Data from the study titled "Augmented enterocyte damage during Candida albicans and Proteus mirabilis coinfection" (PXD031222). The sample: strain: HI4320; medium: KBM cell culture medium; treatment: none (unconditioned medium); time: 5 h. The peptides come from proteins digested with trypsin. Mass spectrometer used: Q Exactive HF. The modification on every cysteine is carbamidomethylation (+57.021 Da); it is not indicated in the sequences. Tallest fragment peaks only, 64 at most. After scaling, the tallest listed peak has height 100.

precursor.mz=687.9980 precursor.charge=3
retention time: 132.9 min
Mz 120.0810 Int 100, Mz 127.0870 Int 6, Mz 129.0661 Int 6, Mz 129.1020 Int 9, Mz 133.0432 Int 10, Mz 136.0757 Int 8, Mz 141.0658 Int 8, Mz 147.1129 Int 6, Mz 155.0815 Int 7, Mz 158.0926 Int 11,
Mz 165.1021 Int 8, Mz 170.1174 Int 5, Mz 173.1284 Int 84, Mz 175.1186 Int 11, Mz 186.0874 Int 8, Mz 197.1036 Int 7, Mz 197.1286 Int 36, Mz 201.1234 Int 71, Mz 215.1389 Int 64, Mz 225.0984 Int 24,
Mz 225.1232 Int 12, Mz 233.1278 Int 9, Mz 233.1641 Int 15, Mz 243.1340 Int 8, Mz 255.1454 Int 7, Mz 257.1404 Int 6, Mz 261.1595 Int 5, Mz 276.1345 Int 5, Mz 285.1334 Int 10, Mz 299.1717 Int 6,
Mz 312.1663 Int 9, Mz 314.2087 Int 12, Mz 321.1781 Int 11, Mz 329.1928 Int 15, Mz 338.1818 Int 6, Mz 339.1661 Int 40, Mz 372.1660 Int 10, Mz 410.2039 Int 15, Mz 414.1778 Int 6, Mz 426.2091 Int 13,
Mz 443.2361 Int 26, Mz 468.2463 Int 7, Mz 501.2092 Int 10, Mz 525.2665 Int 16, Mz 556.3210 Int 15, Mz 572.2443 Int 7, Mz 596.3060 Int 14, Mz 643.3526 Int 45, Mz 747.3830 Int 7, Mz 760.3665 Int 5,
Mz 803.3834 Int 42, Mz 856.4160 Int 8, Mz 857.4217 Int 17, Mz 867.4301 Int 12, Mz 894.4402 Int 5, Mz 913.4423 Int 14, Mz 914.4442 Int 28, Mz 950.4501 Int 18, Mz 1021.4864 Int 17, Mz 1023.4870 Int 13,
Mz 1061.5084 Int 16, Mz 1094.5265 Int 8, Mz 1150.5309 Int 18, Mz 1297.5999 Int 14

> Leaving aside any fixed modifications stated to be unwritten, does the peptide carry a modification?
None.

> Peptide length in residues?
18 amino acid residues.

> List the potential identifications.
ELNALSHFEAFCSLNGPR (99%)

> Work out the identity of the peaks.
| m/z | ion |
|---|---|
| 175.1186 | y(1) |
| 329.1928 | y(3) |
| 165.1021 | y(3)^2 |
| 443.2361 | y(4) |
| 556.3210 | y(5) |
| 643.3526 | y(6) |
| 803.3834 | y(7) |
| 950.4501 | y(8) |
| 1021.4864 | y(9) |
| 1150.5309 | y(10) |
| 1297.5999 | y(11) |
| 243.1340 | b(2) |
| 158.0926 | y(1)-17 |
| 255.1454 | y(2)-17 |
| 312.1663 | y(3)-17 |
| 426.2091 | y(4)-17 |
| 225.1232 | b(2)-18 |
| 339.1661 | b(3)-18 |
| 410.2039 | b(4)-18 |
| 747.3830 | b(7)-18 |
| 894.4402 | b(8)-18 |
| 1023.4870 | b(9)-18 |
| 1094.5265 | b(10)-18 |
| 215.1389 | a(2) |
| 127.0870 | GP-28 internal |
| 155.0815 | GP internal |
| 173.1284 | LS-28 internal |
| 186.0874 | NA internal |
| 197.1036 | SH-28 internal |
| 201.1234 | LS internal |
| 225.0984 | SH internal |
| 257.1404 | HF-28 internal |
| 285.1334 | HF internal |
| 299.1717 | LNA internal |
| 338.1818 | LSH internal |
| 372.1660 | SHF internal |
| 414.1778 | HFE internal |
| 501.2092 | SHFE internal |
| 120.0810 | immonium F |
| 133.0432 | immonium C(cam) |

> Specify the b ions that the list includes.
b2.

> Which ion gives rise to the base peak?
Assignment for m/z 120.0810: immonium F, i.e. the immonium ion of phenylalanine.